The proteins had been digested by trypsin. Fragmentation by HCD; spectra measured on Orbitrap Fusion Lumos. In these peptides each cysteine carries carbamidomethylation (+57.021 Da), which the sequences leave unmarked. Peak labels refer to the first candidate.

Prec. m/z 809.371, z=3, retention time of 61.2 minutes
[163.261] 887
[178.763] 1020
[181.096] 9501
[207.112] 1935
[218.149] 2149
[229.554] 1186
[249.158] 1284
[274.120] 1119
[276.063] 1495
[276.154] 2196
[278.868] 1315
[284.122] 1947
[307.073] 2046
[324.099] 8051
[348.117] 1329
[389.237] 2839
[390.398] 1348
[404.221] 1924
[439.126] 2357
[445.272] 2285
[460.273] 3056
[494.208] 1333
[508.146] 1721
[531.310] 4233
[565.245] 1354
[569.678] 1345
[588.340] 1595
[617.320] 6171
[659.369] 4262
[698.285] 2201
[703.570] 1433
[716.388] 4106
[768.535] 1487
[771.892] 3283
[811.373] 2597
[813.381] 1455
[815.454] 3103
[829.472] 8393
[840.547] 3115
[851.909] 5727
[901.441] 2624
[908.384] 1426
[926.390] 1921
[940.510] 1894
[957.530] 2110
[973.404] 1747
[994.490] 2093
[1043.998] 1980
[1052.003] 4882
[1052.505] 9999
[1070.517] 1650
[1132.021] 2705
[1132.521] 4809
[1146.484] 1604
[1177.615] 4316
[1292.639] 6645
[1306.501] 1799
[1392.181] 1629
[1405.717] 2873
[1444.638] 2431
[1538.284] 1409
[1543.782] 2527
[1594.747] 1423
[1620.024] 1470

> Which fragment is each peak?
{"int. CD": 276.063, "y2": 276.154, "b2": 324.099, "y3": 389.237, "b3": 439.126, "y4": 460.273, "b4-H2O": 508.146, "y5": 531.310, "y6": 659.369, "y14++": 771.892, "y8": 829.472, "y15++": 851.909, "y16++": 901.441, "y9-NH3": 940.510, "y9": 957.530, "y18++": 994.490, "y19++": 1052.003, "y19++ isotope": 1052.505, "y20++": 1132.021, "y20++ isotope": 1132.521, "y11": 1177.615, "y12": 1292.639, "b11": 1306.501, "y13": 1405.717}

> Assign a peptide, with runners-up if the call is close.
YCDSVVCHIN(deam)GYQGIQAALEK
Match probability: 99%
Also possible: nothing close